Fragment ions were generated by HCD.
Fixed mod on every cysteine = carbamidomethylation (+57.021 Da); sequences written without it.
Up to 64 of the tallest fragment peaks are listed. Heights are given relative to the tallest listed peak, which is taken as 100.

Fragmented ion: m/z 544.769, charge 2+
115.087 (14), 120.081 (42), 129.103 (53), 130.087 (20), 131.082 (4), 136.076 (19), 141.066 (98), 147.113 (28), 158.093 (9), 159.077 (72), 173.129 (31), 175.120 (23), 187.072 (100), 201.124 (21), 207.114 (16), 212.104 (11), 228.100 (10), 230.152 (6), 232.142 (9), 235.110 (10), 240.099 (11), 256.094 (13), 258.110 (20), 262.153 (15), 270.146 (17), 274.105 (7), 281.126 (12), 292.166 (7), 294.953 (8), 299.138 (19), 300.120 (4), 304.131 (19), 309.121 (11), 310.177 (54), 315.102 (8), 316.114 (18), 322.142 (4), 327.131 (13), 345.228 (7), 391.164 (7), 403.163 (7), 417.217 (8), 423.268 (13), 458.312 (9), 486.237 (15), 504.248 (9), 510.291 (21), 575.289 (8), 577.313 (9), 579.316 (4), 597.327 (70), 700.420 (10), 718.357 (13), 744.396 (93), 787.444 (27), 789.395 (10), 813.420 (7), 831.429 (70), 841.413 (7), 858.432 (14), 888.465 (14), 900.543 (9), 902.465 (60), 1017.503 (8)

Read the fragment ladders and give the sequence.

The precursor has m/z 544.769 and charge 2+, which gives a neutral mass of 1087.523 Da.

y ions read from the C-terminal end; the starting point is water plus a proton (19.018):
y1 147.113: +128.095 = K
y2 310.177: +163.064 = Y
y4 510.291: +200.114 = a gap (could be L/I + S, or T + V, in either order)
y5 597.327: +87.036 = S
y6 744.396: +147.069 = F
y7 831.429: +87.033 = S
y8 902.465: +71.036 = A
From the last y ion to the intact peptide (MH+): 186.07 = a gap (could be W, or A + D, or E + G, in either order)

b-ion series, N-terminus onward, starting at 1.007 (a proton):
b ion 187.072: +186.065 = a gap (could be W, or A + D, or E + G, in either order)
b ion 258.110: +71.038 = A

That gives <gap 186.065>ASFS<gap 200.114>YK; these steps do not settle the rest.

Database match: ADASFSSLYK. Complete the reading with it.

186.065 = AD (calculated 186.064)
200.114 = SL (calculated 200.116)
Whole peptide: calculated 1087.519 Da, measured 1087.523.

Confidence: 99%
Assigned peaks: 147.113 (y1), 310.177 (y2), 510.291 (y4), 597.327 (y5), 744.396 (y6), 831.429 (y7), 902.465 (y8), 187.072 (b2), 258.110 (b3), 129.103 (y1-18), 130.087 (y1-17), 292.166 (y2-18), 579.316 (y5-18), 813.420 (y7-18), 240.099 (b3-18), 327.131 (b4-18), 159.077 (a2), 173.129 (internal-SL-28), 201.124 (internal-SL), 207.114 (internal-SF-28), 235.110 (internal-SF), 256.094 (internal-DAS-18), 274.105 (internal-DAS), 304.131 (internal-SFS-18), 322.142 (internal-SFS), 120.081 (immonium F), 136.076 (immonium Y)